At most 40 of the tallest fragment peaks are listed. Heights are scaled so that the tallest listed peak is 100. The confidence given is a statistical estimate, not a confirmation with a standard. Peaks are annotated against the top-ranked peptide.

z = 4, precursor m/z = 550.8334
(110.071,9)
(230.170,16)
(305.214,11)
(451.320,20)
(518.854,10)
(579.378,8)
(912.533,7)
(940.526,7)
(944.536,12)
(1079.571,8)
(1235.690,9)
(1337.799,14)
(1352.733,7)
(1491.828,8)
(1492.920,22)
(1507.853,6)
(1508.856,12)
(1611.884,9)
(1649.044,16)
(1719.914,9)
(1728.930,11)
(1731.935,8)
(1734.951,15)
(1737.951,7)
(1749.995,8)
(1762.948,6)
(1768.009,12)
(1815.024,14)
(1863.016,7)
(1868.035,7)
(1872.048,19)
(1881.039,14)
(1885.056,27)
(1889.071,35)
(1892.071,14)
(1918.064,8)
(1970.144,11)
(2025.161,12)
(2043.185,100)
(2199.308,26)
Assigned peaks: 451.32 [y1] | 1508.86 [b7] | 305.21 [intact tag] | 1235.69 [y7] | 1491.83 [b7-NH3] | 1750.00 [b9] | 579.38 [y2]
Ranking:
1) [TMTpro]-IK[TMTpro]DREEEIQK[TMTpro] | 90%
Chemical formula: C78[13C]21H169N19[15N]6O29
Error: +0.0 ppm
Bonds covered: 4 of 9
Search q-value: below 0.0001
Source protein: Golgin subfamily A member 5 (Golga5, Q9QYE6)
Protein positions: 558-567
Neutral mass: 2199.304 Da
Residues the ladder does not order: I1-D3, R4-E7

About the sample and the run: In terms of species, the sample is from Mus musculus. Sample conditions: material: chondrocytes; extract: total protein (unenriched); fraction: 06. For digestion, trypsin was used. Instrument used: Orbitrap Fusion Lumos.